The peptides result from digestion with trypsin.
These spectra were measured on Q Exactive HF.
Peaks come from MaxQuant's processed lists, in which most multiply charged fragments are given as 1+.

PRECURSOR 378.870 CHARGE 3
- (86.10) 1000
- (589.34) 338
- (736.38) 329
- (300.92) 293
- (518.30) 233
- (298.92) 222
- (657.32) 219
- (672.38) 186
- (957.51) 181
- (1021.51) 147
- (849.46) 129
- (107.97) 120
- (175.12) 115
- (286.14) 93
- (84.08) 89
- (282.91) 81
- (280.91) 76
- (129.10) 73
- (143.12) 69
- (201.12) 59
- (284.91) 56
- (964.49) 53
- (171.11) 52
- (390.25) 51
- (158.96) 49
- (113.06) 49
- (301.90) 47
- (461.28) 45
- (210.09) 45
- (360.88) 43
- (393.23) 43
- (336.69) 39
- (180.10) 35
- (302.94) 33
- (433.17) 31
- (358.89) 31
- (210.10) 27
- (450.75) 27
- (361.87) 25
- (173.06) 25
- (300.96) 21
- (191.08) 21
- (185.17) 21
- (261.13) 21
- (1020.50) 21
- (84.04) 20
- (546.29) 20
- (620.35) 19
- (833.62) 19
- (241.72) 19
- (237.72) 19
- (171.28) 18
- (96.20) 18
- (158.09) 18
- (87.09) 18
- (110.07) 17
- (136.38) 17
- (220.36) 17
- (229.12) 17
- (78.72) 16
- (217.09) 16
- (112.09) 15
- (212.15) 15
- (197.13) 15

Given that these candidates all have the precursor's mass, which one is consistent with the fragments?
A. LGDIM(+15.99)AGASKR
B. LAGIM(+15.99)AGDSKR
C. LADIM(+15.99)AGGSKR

Answer A: LGDIM(+15.99)AGASKR. Matched b and y fragment ions: 11 for A, 3 for B and 3 for C.

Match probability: 99%
Ions assigned:
84.08,immonium K-NH3
86.10,immonium L/I
112.09,immonium R-NH3
143.12,a2
158.09,y1-NH3
171.11,b2
173.06,internal GD
175.12,y1
201.12,internal DI-CO
229.12,internal DI
261.13,internal IM(+15.99)
286.14,b3
390.25,y3
433.17,internal GDIM(+15.99)
461.28,y4
518.30,y5
589.34,y6
672.38,y7-CH4SO
736.38,y7
849.46,y8
957.51,y10-CH4SO
964.49,y9
1021.51,y10